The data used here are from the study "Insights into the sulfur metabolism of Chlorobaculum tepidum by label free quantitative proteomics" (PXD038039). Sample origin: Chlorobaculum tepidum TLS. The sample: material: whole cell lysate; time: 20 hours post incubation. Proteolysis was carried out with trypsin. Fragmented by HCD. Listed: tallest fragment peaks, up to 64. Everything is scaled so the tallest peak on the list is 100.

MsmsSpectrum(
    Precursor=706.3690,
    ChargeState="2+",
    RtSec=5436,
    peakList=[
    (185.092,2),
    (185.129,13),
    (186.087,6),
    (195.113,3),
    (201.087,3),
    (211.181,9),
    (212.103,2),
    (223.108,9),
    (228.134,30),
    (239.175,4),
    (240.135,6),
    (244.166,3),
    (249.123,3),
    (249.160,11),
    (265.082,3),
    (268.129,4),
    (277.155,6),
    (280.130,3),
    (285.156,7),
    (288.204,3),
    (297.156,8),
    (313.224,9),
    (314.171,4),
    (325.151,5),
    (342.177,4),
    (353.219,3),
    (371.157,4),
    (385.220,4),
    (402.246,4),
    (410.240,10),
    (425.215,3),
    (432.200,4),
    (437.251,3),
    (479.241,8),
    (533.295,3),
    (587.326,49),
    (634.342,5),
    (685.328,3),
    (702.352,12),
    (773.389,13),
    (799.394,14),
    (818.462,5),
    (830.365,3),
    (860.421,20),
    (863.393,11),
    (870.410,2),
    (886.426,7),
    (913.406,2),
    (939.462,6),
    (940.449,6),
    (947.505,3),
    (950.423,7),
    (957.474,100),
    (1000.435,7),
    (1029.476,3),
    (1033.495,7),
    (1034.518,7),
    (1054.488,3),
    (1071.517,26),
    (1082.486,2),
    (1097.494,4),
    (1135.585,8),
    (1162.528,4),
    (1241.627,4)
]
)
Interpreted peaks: a2 (249.160); b2 (277.155); y5 (533.295); y6 (634.342); y8 (818.462); y9 (947.505); y11 (1135.585)
Putative peptide: LYTSEIATGSLEK (0.90)
Modifications: none | Calculated mass: 1410.7242 Da | Bond coverage: 5 of 12 | Source protein: PNPLA domain-containing protein (CT1556, Q8KC70) | Species: Chlorobaculum tepidum | Observed mass: 1410.723 Da | Order not shown by the fragments: L1-Y2, T3-S4, I6-A7, G9-K13
Likely co-fragmented peptide: LAEFSPEM(ox)SVER (2+), giving b2 (185.129); b3 (314.171); y7 (863.393); y8 (950.423); y9 (1097.494)